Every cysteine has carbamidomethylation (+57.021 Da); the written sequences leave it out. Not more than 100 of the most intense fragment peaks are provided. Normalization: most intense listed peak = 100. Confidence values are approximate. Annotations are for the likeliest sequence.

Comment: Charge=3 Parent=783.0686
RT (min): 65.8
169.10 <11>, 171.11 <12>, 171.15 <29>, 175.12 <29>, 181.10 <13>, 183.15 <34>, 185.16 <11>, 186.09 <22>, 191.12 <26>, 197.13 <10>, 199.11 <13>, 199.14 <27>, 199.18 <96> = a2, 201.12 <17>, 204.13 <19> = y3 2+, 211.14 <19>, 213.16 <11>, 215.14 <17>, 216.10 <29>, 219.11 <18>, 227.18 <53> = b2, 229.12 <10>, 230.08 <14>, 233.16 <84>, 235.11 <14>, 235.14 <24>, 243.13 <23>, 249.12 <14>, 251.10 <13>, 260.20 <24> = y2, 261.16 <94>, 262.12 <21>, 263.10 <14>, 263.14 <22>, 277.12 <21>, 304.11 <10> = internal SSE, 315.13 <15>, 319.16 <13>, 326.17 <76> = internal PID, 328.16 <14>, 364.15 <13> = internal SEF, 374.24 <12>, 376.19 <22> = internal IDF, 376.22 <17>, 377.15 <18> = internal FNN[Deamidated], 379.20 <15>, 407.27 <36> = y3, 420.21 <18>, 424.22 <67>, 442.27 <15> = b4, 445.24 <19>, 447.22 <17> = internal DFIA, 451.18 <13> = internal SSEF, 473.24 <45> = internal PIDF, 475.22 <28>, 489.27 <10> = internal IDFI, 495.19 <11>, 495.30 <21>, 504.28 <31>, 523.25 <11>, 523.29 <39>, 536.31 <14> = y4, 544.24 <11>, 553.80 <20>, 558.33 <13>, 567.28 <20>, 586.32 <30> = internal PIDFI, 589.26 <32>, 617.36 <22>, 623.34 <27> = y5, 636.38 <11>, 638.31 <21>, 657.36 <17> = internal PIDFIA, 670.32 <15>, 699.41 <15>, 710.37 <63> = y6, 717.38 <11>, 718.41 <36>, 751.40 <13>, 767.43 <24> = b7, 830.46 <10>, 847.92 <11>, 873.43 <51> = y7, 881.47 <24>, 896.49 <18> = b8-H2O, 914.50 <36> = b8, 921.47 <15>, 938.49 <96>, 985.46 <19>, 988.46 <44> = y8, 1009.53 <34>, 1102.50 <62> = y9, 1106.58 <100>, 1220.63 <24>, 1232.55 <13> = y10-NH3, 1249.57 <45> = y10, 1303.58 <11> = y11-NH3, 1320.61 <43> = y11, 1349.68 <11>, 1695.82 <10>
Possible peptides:
1. LISQPIDFIAFNN[Deamidated]YSSEFIK 98%
Mods: deamidation on N13; Elemental formula: C111H163N23O33; Monoisotopic mass: 2346.1784 Da; Mass error: +2.4 ppm; Share of listed intensity explained: 37%; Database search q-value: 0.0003; Source protein: Beta-glucosidase A (bglA, P26208); Location: 283-302; Protein's organism: Acetivibrio thermocellus; Order not fixed by the main ion series: S3-Q4, P5-D7, I19-K20

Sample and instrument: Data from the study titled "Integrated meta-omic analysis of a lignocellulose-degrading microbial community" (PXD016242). Conditions of this sample: organism: SEM1b microbial consortium (Ruminiclostridium thermocellum, Coprothermobacter proteolyticus, Methanothermobacter thermautotrophicus and others); material: cells from culture; medium: spruce cellulose medium; time: 23 h. Cleaved with trypsin. Note that the data were acquired on Q Exactive with HCD fragmentation.